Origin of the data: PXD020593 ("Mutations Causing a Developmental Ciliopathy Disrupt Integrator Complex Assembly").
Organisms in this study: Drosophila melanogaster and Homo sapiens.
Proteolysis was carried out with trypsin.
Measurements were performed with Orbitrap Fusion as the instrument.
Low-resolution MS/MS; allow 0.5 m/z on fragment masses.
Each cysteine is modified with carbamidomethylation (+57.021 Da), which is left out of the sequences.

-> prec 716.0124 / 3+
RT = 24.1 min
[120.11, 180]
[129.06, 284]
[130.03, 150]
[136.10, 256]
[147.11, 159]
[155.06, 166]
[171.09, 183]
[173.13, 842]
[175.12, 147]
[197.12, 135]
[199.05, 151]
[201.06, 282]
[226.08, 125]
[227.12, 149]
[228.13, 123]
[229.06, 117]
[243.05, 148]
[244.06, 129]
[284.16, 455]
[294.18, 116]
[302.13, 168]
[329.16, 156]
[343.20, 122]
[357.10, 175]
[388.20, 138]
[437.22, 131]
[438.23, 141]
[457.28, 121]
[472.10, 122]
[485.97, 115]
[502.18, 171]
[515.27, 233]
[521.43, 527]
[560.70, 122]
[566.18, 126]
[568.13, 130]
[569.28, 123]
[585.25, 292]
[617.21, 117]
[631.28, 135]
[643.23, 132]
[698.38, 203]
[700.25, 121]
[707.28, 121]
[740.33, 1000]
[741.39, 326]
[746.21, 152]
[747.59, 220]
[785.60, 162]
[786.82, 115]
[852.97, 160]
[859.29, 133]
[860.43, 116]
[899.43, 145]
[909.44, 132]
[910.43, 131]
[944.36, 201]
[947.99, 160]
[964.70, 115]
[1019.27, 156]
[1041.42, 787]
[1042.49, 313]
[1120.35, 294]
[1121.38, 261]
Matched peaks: 147.11: y1 | 294.18: y2 | 502.18: y4 | 631.28: y5 | 746.21: y6 | 859.29: y7 | 1019.27: y8 | 1120.35: y9 | 560.70: y9^2 | 617.21: y10^2 | 852.97: y14^2 | 909.44: y15^2 | 201.06: b2 | 329.16: b3 | 129.06: y1-H2O | 173.13: a2 | 120.11: Imm-F | 1121.38: y9 iso1
Matches:
- SLQLDNNQITCLDEHAFK	very high
PTMs: only the fixed ones
Formula: C91H144N26O32S
Calculated monoisotopic mass: 2145.0161 Da
Explained intensity: 29%
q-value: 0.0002
Measured neutral mass: 2145.015 Da